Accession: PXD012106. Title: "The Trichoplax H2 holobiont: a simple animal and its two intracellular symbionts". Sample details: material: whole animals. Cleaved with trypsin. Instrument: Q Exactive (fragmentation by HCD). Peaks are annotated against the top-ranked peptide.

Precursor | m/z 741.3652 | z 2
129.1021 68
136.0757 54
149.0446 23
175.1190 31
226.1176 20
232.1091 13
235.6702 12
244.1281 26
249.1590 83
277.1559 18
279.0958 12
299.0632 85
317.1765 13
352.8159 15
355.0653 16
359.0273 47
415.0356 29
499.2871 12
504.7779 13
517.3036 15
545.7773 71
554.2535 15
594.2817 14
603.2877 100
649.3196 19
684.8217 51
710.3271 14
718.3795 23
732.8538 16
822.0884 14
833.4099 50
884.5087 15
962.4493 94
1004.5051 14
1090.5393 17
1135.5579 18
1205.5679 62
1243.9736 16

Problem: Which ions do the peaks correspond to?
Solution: y10 2+ (603.2877), y8 (962.4493), a2 (249.1590), y9 2+ (545.7773), y10 (1205.5679), imm Y (136.0757), y11 2+ (684.8217), y7 (833.4099), y1 (175.1190), internal-DK (244.1281), y6 (718.3795), b5 (649.3196), b2 (277.1559), y9 (1090.5393), precursor-NH3 2+ (732.8538), y4 (517.3036), y10-H2O 2+ (594.2817), internal-YD (279.0958)

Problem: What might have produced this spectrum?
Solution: LYDKEDNSQTLR
How sure: 0.99

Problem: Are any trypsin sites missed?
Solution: Missed sites: 1, after K4.

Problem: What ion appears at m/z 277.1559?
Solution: At m/z 277.1559: b2, corresponding to the first 2 residues (LY), charge 1+.

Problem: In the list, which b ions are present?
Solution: b2 and b5.